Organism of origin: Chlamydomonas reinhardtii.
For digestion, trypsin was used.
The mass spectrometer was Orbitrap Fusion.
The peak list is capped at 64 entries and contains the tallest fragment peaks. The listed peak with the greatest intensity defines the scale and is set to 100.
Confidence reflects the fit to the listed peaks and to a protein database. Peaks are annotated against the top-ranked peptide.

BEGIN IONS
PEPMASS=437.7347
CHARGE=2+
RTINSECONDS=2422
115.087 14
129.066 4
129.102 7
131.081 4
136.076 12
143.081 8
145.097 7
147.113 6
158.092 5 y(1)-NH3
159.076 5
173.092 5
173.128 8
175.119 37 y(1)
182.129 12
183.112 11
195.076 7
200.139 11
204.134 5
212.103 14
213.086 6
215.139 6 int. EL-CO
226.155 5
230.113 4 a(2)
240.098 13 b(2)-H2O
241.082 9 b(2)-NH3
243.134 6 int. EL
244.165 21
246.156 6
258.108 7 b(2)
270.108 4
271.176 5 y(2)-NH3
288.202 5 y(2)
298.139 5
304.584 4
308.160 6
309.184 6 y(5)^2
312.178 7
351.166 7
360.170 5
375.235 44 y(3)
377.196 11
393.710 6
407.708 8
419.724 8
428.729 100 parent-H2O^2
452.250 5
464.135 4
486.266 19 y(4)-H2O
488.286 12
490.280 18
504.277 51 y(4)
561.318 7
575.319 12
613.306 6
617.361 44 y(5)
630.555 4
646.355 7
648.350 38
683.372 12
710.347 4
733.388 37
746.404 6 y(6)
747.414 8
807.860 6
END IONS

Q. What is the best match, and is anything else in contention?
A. QELESLR
Match probability: 99%
Alternative assignments: nothing close

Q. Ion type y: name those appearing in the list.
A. y1, y2, y3, y4, y5 and y6.

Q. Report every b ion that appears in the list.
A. b2.

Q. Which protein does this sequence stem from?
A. LCI5 (Lci5, Q94ET8), residues 65 to 71 (shared; other genes: 1).